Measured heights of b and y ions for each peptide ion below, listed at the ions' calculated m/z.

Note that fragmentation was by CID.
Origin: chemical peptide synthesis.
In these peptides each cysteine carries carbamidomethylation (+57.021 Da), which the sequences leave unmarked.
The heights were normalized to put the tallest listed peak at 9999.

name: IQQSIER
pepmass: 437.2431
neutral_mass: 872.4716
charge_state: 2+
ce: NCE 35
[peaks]
175.119   300 "y1"
242.150   4199 "b2"
304.162   700 "y2"
370.208   900 "b3"
380.701   1700 "y6++"
417.246   400 "y3"
457.241   100 "b4"
504.278   1800 "y4"
570.325   100 "b5"
632.336   9999 "y5"
699.367   100 "b6"
760.395   300 "y6"

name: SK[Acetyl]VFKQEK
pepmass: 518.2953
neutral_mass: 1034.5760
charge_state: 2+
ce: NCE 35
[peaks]
258.145   6601 "b2"
276.155   700 "y2"
357.213   4799 "b3"
389.727   200 "y6++"
404.214   1200 "y3"
445.243   300 "b7++"
474.779   1500 "y7++"
504.282   700 "b4"
532.309   1500 "y4"
632.377   700 "b5"
679.377   7201 "y5"
760.435   1899 "b6"
778.446   9999 "y6"
889.478   2800 "b7"

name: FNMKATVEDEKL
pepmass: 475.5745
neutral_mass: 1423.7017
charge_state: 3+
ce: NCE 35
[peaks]
252.637   256 "y4++"
260.197   1922 "y2"
261.131   897 "b4++"
262.119   3589 "b2"
296.649   1410 "b5++"
317.158   1153 "y5++"
347.173   1025 "b6++"
366.692   1922 "y6++"
389.239   3332 "y3"
393.159   769 "b3"
396.707   1538 "b7++"
417.216   1025 "y7++"
452.735   2307 "y8++"
461.229   7563 "b8++"
504.266   5258 "y4"
516.782   1922 "y9++"
518.742   897 "b9++"
521.254   641 "b4"
582.302   9101 "y10++"
583.263   9486 "b10++"
592.291   1538 "b5"
633.309   8974 "y5"
639.324   9999 "y11++"
647.311   3462 "b11++"
693.339   2307 "b6"
732.377   1025 "y6"
792.407   1794 "b7"
904.462   384 "y8"
921.450   256 "b8"
1165.519   256 "b10"

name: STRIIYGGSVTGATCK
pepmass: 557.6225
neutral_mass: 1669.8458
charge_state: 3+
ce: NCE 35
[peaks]
240.118   215 "y4++"
286.182   215 "b5++"
307.143   322 "y2"
319.152   1828 "y6++"
345.188   215 "b3"
367.713   322 "b6++"
368.687   860 "y7++"
396.224   108 "b7++"
408.191   1505 "y3"
412.203   645 "y8++"
424.735   430 "b8++"
440.713   430 "y9++"
458.272   537 "b4"
468.251   1720 "b9++"
469.224   860 "y10++"
479.228   1720 "y4"
517.785   7312 "b10++"
536.250   9674 "y5"
550.756   322 "y11++"
568.309   3979 "b11++"
571.356   1182 "b5"
596.820   968 "b12++"
607.298   430 "y12++"
632.338   1936 "b13++"
637.297   9999 "y6"
663.840   322 "y13++"
682.862   645 "b14++"
734.420   1075 "b6"
736.366   968 "y7"
741.890   215 "y14++"
762.877   1075 "b15++"
791.441   645 "b7"
792.414   322 "y15++"
823.398   215 "y8"
848.462   430 "b8"
880.419   215 "y9"
935.495   860 "b9"
937.441   322 "y10"
1034.563   753 "b10"

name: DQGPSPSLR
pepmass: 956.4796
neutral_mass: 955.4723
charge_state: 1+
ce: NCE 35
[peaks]
472.288   300 "y4"
485.199   100 "b5"
656.373   200 "y6"
713.394   300 "y7"
841.453   9999 "y8"

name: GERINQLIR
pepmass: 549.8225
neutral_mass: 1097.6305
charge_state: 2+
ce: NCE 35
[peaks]
175.119   3623 "y1"
187.071   724 "b2"
228.632   290 "b4++"
285.653   290 "b5++"
288.203   870 "y2"
322.198   145 "y5++"
343.172   1594 "b3"
349.683   580 "b6++"
378.740   1160 "y6++"
401.287   870 "y3"
406.225   580 "b7++"
456.257   724 "b4"
456.791   9999 "y7++"
462.767   870 "b8++"
521.312   8842 "y8++"
529.346   2174 "y4"
570.299   724 "b5"
643.389   3479 "y5"
698.358   1449 "b6"
756.473   4348 "y6"
811.442   2898 "b7"
924.526   6664 "b8"

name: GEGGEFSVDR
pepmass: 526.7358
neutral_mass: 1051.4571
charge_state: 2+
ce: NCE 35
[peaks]
175.119   500 "y1"
187.071   1999 "b2"
244.093   1100 "b3"
290.146   1899 "y2"
301.114   500 "b4"
312.161   100 "y5++"
376.682   1300 "y6++"
389.214   1899 "y3"
405.193   2600 "y7++"
430.157   1999 "b5"
433.704   1999 "y8++"
476.246   6098 "y4"
498.225   1999 "y9++"
577.225   2600 "b6"
623.315   9901 "y5"
664.257   1600 "b7"
752.357   2400 "y6"
763.326   400 "b8"
809.379   1500 "y7"
866.400   9999 "y8"
878.353   600 "b9"

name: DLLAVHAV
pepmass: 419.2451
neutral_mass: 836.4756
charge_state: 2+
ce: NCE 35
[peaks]
189.123   100 "y2"
229.118   5400 "b2"
305.190   800 "y6++"
326.182   1600 "y3"
342.202   5297 "b3"
360.706   100 "b7++"
361.732   100 "y7++"
413.239   300 "b4"
425.251   2900 "y4"
496.288   7797 "y5"
512.308   800 "b5"
609.372   9999 "y6"
649.367   300 "b6"
720.404   400 "b7"

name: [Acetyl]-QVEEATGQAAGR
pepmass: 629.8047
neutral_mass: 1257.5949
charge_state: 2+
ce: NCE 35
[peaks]
232.140   5600 "y2"
270.145   1100 "b2"
280.151   100 "y6++"
303.178   3300 "y3"
330.675   500 "y7++"
374.215   5497 "y4"
399.187   1100 "b3"
430.715   300 "y9++"
495.236   600 "y10++"
502.273   2600 "y5"
528.230   2700 "b4"
544.770   5600 "y11++"
559.295   7597 "y6"
599.267   4699 "b5"
660.342   4499 "y7"
700.315   6601 "b6"
731.379   2900 "y8"
757.336   1200 "b7"
860.422   1899 "y9"
885.395   1700 "b8"
956.432   4799 "b9"
989.465   1400 "y10"
1027.469   9999 "b10"
1084.491   900 "b11"
1088.533   900 "y11"